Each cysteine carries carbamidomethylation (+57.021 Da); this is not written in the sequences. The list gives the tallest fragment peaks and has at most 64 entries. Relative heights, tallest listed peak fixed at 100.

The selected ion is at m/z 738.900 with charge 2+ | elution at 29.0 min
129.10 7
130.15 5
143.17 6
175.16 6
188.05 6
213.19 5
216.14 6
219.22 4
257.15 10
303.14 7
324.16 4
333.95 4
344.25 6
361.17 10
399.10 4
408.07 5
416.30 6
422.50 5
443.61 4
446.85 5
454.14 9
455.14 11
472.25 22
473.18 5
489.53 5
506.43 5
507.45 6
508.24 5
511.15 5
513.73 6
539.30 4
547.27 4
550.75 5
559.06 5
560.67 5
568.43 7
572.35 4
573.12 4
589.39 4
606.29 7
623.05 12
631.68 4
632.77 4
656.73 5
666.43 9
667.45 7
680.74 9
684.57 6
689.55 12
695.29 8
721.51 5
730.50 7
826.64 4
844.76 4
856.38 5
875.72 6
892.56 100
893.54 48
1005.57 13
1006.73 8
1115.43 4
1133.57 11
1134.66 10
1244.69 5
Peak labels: 175.16: y1 +R; 303.14: y2 +Q; 416.30: y3 +L; 666.43: y5 +HL; 892.56: y7 +PE; 446.85: y7++; 1005.57: y8 +I; 1133.57: y9 +Q; 216.14: b2 +NT; 344.25: b3 +Q; 472.25: b4 +Q; 1244.69: y10-NH3; 454.14: b4-H2O; 455.14: b4-NH3; 568.43: b5-NH3; 188.05: a2; 473.18: b4 iso1; 893.54: y7 iso1; 1006.73: y8 iso1
Suggested sequence: NTQQIPEHLLQR (99%)
PTMs: none; Formula: C63H105N21O20; Calculated mass: 1475.7845 Da; Cleavages seen: 8 of 11; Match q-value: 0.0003; Measured neutral mass: 1475.785 Da

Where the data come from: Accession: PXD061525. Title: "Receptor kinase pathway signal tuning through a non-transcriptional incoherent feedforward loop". The sample derives from Arabidopsis thaliana. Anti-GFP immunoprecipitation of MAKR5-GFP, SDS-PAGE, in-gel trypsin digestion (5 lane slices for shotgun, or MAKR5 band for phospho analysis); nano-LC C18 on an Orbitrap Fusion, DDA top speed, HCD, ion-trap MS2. The sample: treatment: CLE45 peptide; material: seedlings; dose: 20 nM; time: 2 h treatment; extract: anti-GFP immunoprecipitate, MAKR5 gel band 60-100 kDa. Digested with trypsin. The instrument in this experiment was Orbitrap Fusion. Expect fragment mass errors of up to 0.5 m/z.